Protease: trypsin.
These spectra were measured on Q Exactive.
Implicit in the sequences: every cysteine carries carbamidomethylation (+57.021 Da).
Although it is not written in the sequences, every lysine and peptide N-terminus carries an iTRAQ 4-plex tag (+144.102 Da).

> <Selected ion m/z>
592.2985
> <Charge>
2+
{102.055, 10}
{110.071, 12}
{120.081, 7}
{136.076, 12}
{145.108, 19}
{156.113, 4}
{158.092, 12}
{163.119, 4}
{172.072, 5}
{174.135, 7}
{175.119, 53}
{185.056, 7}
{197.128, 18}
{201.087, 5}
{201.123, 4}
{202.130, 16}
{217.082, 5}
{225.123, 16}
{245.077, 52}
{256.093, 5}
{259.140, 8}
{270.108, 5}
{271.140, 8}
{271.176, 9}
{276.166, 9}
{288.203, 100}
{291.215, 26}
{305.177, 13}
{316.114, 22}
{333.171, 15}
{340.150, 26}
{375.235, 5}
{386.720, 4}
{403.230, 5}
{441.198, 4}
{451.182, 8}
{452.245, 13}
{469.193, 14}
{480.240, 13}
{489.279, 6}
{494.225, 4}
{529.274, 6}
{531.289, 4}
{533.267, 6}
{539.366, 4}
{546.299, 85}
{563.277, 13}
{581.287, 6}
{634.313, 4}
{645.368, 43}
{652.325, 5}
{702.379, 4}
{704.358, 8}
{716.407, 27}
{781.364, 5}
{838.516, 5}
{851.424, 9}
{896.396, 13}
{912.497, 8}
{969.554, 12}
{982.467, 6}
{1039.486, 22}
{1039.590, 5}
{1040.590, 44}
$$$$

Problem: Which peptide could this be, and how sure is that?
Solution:
1. GMFTAEDLR (prob. 99%)

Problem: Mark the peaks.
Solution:
  102.055 immonium E
  120.081 immonium F
  145.108 intact tag
  158.092 y1-NH3
  174.135 a1
  175.119 y1
  202.130 b1
  271.176 y2-NH3
  288.203 y2
  305.177 a2
  316.114 AED internal
  333.171 b2
  403.230 y3
  452.245 a3
  480.240 b3
  563.277 b4-H2O
  581.287 b4
  634.313 b5-H2O
  652.325 b5
  704.358 y6
  781.364 b6
  851.424 y7
  896.396 b7
  982.467 y8

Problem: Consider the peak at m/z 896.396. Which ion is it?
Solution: m/z: 896.396 | Ion: b7 | Description: the first 7 residues (GMFTAED), charge 1+

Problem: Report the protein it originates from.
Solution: V-type proton ATPase subunit F (Atp6v1f, Q9D1K2), residues 111 to 119.

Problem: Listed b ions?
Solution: b1, b2, b3, b4, b5, b6 and b7.

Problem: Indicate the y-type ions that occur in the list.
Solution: y1, y2, y3, y6, y7 and y8.